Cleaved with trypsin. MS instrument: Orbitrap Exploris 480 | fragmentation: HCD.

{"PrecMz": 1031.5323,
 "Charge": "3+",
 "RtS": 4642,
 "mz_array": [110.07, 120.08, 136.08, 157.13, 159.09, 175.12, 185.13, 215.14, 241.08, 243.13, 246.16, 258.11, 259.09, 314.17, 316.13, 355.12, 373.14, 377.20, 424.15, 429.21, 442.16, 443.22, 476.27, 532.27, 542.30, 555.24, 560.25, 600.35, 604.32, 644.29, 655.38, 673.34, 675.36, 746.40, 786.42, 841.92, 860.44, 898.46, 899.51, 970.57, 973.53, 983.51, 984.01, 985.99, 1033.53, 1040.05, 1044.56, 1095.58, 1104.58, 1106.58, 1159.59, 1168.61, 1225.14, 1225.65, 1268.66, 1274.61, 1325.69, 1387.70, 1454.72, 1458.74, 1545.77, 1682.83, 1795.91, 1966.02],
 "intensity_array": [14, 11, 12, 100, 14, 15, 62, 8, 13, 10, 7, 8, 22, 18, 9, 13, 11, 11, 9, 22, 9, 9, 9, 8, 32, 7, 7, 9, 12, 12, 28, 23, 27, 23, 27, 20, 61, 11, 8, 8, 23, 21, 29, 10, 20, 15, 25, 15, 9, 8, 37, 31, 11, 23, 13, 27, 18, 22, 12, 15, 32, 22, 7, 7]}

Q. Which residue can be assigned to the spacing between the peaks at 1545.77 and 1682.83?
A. Difference 137.06, in line with histidine (H) (residue mass 137.06).

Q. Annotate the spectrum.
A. 110.07 -> imm H, 157.13 -> a2, 175.12 -> y1, 185.13 -> b2, 215.14 -> int. IE-CO, 241.08 -> int. EE-H2O, 243.13 -> int. IE, 246.16 -> y2, 258.11 -> int. EQ, 259.09 -> int. EE, 314.17 -> b3, 355.12 -> int. EEN-H2O, 373.14 -> int. EEN, 377.20 -> y3, 443.22 -> b4, 476.27 -> y4, 604.32 -> y5, 644.29 -> b6, 675.36 -> y6, 746.40 -> y7, 841.92 -> y16(2+), 860.44 -> y8, 898.46 -> y17(2+), 973.53 -> y9, 983.51 -> y19(2+), 984.01 -> y19(2+) iso1, 1040.05 -> y20(2+), 1044.56 -> y10, 1095.58 -> y21-NH3(2+), 1159.59 -> y11, 1168.61 -> y22(2+), 1225.14 -> y23(2+), 1225.65 -> y23(2+) iso1, 1268.66 -> y24(2+), 1274.61 -> y12, 1325.69 -> y25(2+), 1387.70 -> y13, 1454.72 -> y27(2+), 1458.74 -> y14, 1545.77 -> y15, 1682.83 -> y16, 1795.91 -> y17, 1966.02 -> y19

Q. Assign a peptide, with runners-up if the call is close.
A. AIEENSIEQIGILHSALDDAINAAQVMAR (0.99)

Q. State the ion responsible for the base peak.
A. Identity of m/z 157.13: a2 - the first 2 residues (AI), charge 1+, minus CO.